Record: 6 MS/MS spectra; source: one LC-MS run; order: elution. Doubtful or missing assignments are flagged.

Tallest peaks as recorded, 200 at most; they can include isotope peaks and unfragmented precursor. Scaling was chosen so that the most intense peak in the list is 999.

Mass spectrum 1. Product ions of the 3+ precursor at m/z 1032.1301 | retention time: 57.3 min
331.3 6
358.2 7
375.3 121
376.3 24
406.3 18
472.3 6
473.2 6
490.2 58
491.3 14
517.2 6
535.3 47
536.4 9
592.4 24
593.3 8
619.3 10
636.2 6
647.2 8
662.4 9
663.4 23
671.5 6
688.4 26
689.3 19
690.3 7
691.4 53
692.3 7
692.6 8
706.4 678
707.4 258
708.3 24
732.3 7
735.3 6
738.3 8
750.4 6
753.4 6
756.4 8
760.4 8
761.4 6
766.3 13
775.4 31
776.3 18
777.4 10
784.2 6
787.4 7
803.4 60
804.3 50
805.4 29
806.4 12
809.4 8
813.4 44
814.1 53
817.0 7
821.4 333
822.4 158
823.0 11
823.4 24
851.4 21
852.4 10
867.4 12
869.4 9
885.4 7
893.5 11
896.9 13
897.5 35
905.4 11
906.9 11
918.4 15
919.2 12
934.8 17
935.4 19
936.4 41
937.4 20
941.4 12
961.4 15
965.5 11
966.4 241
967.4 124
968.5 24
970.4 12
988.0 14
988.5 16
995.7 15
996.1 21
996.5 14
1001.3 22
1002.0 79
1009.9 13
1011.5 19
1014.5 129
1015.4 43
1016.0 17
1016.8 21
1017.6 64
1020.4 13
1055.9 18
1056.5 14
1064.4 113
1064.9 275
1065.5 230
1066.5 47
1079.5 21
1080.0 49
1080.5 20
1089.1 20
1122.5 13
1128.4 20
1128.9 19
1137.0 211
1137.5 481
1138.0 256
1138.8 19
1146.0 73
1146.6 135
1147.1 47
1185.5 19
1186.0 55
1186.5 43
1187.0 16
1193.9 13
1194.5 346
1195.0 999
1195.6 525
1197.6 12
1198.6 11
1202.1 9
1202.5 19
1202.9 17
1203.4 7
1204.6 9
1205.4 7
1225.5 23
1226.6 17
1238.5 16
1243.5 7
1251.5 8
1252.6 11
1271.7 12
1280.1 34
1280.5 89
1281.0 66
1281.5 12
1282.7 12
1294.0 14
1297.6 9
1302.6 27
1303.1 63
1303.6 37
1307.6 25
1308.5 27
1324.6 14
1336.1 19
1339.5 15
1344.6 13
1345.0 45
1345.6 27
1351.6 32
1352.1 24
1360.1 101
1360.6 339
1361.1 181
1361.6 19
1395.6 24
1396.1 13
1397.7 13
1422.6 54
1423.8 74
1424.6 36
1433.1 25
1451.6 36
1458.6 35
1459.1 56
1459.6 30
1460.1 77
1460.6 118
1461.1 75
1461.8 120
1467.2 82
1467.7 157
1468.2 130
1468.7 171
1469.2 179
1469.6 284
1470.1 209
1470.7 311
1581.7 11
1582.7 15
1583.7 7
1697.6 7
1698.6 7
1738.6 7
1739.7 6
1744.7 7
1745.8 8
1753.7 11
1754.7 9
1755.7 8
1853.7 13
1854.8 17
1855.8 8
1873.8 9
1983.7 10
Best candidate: unidentified

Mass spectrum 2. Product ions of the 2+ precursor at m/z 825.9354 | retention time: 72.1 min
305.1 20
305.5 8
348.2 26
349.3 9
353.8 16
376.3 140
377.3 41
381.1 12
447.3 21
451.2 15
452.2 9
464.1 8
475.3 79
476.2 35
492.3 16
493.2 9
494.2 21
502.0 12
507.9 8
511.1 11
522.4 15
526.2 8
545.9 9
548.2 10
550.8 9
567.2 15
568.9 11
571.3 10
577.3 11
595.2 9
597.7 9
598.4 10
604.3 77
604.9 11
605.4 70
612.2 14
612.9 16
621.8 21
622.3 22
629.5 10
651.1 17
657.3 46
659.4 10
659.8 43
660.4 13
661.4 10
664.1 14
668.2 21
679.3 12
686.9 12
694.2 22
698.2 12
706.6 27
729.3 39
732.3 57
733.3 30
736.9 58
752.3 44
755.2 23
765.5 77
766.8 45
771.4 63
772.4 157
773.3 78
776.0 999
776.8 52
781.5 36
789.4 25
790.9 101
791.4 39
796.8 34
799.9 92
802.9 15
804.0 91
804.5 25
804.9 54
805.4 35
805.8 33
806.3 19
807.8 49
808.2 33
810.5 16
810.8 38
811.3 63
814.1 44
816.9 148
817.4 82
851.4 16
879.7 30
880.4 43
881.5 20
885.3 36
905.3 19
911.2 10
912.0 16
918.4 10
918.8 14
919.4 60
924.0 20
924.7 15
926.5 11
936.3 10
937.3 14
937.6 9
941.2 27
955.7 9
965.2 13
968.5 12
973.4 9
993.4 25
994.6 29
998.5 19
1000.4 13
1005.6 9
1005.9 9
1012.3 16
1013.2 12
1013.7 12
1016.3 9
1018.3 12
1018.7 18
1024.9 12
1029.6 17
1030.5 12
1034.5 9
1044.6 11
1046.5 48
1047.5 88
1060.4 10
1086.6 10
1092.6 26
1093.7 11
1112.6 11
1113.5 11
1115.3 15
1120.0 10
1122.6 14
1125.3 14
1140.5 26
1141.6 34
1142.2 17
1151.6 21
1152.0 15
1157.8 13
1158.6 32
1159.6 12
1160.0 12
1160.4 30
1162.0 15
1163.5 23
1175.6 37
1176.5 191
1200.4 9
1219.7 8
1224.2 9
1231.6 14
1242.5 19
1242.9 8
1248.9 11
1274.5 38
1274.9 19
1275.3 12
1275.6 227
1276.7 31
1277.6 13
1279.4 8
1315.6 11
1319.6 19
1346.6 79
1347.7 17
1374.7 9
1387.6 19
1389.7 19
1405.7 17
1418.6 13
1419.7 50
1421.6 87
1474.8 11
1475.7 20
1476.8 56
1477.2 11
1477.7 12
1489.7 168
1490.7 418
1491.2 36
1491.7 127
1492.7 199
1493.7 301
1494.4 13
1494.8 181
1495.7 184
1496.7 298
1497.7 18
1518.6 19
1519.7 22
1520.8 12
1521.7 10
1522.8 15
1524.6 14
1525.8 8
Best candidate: no confident match

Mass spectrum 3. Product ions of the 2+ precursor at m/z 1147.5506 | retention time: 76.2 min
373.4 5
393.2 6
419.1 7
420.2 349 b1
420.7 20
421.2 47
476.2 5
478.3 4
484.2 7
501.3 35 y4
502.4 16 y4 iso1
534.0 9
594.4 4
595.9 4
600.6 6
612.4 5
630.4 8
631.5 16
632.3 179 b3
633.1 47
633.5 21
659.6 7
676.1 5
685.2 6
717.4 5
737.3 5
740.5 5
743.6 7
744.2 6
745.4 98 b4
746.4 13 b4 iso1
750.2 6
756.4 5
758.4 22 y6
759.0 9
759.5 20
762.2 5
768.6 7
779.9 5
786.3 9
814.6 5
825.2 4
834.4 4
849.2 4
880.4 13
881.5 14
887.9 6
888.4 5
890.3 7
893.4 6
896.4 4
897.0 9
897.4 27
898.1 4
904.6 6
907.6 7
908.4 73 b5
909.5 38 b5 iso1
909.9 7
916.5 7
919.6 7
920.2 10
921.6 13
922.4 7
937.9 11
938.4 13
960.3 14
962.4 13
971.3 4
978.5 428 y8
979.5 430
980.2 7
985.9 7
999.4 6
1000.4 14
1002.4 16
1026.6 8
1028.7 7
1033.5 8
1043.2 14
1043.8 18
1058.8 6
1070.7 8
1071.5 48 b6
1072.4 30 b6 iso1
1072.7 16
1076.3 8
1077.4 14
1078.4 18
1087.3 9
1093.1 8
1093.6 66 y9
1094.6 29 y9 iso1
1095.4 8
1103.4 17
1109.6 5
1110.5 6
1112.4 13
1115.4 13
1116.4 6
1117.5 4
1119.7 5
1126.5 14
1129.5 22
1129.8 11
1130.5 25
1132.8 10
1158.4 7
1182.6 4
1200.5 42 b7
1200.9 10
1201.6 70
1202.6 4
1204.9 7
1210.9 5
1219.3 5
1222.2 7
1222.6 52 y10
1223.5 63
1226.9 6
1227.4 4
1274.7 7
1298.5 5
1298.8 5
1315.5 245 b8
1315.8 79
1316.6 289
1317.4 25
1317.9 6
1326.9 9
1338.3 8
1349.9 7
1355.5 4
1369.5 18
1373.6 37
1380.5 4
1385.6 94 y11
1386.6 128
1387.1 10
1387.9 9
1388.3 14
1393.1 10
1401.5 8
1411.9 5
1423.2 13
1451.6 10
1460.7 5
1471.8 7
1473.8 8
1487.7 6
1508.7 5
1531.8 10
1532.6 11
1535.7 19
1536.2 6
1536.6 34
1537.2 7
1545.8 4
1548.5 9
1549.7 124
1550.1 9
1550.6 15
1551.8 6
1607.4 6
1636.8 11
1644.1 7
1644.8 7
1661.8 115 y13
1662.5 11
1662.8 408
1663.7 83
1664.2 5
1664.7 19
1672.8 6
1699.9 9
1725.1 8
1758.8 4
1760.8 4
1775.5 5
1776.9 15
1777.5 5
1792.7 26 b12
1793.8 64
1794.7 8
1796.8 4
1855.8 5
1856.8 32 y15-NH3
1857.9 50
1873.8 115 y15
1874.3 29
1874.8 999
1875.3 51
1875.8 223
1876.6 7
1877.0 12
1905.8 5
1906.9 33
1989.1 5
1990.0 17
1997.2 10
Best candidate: (+304.21)-DPDLYYEDGYQELVNR with an M+1 precursor, probable, 90%

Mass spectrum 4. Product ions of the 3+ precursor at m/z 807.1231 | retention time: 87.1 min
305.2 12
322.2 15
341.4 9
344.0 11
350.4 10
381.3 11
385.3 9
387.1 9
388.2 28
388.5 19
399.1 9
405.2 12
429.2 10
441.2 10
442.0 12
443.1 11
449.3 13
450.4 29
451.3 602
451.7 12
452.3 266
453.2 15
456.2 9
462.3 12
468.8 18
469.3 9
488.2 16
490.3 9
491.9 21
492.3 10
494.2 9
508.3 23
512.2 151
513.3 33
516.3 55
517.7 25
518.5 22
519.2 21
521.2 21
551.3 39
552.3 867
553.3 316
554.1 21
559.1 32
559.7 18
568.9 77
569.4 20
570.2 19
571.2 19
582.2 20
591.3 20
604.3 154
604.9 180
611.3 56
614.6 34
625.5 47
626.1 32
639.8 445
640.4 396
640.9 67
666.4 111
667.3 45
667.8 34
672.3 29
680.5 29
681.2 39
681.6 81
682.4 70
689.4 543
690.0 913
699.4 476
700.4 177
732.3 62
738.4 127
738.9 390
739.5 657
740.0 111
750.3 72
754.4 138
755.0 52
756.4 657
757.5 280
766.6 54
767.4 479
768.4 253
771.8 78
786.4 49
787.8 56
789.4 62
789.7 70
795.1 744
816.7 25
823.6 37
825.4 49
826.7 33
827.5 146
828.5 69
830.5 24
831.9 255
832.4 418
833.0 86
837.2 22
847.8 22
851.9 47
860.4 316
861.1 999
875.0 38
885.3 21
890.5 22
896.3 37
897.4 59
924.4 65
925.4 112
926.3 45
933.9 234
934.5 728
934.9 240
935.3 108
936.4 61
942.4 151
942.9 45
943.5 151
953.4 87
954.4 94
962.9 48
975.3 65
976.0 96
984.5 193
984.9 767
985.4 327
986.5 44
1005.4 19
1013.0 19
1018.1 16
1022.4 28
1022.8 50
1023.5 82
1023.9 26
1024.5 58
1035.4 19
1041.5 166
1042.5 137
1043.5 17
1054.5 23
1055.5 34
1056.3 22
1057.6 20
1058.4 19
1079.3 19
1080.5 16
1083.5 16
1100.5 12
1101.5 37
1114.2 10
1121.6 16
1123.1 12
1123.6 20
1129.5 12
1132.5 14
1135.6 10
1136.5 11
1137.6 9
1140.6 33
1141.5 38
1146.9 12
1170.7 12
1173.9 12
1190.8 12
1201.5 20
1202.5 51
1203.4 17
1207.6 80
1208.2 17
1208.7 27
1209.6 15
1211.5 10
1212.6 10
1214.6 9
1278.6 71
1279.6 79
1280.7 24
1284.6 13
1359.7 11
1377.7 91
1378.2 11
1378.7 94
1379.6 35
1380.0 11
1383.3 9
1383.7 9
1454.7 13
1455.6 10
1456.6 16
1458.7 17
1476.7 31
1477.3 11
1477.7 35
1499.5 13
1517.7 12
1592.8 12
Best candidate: no confident match

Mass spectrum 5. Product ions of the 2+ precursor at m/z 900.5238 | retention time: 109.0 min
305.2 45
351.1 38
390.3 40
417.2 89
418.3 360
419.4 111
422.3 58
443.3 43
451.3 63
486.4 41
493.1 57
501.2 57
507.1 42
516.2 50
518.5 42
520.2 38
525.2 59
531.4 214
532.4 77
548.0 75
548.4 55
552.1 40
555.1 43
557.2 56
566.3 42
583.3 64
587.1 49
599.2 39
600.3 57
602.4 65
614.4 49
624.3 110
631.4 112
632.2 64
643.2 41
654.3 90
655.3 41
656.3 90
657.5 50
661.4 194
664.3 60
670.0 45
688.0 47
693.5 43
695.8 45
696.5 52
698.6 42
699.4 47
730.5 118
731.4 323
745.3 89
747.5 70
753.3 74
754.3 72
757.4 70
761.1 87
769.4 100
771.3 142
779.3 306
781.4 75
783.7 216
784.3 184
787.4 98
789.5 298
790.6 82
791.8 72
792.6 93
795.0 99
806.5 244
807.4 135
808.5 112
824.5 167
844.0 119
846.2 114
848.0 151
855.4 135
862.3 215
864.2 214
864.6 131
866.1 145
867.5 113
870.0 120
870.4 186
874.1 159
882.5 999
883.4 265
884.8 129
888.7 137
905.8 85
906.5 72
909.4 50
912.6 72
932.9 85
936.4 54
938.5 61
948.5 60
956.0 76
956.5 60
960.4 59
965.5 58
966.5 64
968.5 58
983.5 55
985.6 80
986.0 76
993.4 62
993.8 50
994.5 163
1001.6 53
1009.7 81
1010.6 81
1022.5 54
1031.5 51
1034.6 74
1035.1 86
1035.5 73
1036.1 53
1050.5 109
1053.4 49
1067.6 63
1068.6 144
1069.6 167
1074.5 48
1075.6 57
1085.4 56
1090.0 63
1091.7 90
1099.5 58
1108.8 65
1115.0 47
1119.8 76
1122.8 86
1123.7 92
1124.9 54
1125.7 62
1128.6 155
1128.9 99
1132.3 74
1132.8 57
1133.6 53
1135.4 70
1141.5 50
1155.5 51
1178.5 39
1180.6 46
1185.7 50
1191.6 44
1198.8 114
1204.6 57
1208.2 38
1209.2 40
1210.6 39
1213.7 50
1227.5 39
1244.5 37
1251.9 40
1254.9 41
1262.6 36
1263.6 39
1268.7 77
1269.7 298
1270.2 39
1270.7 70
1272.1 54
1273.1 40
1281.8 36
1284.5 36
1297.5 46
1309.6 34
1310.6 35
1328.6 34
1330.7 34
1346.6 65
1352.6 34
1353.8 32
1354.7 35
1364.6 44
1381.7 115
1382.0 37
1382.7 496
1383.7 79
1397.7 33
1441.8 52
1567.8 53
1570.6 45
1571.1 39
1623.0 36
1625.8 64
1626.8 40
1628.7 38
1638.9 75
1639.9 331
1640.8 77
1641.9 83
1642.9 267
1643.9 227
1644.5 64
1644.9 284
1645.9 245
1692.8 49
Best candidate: unassigned

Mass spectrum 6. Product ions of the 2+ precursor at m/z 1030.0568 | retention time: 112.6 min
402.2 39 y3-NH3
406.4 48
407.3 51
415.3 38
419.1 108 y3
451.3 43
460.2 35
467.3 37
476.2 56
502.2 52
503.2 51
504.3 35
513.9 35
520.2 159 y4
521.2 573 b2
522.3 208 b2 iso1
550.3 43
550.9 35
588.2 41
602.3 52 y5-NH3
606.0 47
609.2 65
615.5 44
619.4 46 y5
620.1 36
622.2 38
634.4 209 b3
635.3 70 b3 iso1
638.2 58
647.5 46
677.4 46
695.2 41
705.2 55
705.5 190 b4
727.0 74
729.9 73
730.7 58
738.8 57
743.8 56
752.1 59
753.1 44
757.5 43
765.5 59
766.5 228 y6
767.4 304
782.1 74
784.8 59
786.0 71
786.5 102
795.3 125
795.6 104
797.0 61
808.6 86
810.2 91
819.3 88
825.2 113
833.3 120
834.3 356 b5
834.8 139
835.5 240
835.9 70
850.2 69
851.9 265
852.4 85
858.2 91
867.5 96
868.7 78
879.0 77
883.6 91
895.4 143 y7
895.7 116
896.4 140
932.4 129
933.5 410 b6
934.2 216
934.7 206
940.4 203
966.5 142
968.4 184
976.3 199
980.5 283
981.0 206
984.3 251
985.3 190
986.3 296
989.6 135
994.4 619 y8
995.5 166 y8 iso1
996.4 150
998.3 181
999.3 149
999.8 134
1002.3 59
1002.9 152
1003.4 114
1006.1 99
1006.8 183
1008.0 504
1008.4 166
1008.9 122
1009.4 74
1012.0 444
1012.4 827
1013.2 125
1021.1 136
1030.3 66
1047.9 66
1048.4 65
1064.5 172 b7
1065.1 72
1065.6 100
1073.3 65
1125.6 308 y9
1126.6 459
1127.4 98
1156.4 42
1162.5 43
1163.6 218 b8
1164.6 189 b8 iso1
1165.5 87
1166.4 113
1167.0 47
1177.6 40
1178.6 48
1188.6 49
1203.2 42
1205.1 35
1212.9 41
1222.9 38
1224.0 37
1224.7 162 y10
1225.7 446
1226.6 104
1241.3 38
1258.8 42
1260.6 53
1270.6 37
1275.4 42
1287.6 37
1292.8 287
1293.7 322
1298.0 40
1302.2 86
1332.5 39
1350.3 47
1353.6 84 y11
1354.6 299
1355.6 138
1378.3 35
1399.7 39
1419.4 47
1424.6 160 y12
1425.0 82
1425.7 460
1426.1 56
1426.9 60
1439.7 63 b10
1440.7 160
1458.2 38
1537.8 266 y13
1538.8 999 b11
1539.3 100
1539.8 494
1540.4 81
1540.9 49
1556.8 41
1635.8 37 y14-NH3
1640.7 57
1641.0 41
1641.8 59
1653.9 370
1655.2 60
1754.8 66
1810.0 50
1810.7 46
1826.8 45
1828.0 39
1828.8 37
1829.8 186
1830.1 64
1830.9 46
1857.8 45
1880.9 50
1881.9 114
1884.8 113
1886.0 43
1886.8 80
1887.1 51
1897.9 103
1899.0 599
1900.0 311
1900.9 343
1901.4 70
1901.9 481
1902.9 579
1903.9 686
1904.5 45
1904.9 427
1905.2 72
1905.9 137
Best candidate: (+304.21)-TDLAEVMVEFVTPFR with an M+1 precursor, probable, 90%

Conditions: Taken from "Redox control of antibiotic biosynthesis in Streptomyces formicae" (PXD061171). Organism(s): Streptomyces formicae. The sample: material: whole-cell biomass; medium: SFM agar; time: 5 days growth. The digest was prepared with trypsin. Fragmentation by CID; spectra measured on Orbitrap Eclipse. Fragments were measured at unit resolution, so match them within 0.5 m/z.